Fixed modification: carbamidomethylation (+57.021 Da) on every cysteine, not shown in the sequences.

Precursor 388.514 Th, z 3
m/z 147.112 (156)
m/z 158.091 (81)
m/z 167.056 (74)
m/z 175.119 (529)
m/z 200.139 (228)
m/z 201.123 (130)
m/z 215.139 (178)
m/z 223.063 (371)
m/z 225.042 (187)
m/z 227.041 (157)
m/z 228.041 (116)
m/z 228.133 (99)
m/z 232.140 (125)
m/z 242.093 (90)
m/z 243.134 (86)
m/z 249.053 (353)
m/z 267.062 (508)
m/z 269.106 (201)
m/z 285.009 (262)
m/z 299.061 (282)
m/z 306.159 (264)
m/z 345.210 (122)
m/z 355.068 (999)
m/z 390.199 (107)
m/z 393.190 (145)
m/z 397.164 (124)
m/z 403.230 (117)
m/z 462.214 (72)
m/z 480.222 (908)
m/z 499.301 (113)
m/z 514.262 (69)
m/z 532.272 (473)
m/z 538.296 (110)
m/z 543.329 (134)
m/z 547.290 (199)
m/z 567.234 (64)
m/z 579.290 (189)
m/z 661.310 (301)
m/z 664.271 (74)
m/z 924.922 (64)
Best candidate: MHQTSVSSMR, probability 99%
Modified residues: none
Chemical formula: C45H78N16O16S2
Theoretical neutral mass: 1162.5223 Da
Matched intensity: 29%
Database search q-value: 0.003
From protein: Nebulette (NEBL, O76041)
Protein's organism: Homo sapiens
Precursor neutral mass: 1162.520 Da
Termini: one end was not made by the enzyme
Residues whose order the peaks leave open: M1-H2, T4-S5
Interpreted peaks:
158.091	y1-NH3
175.119	y1
269.106	b2
306.159	y2
393.190	y3
397.164	b3
462.214	y4-H2O
480.222	y4
567.234	b5-H2O
579.290	y5

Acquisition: Derived from Homo sapiens. Recorded for this sample: material: kidney allograft glomeruli (laser-microdissected, FFPE). Digestion protease: trypsin. Acquisition instrument: Q Exactive.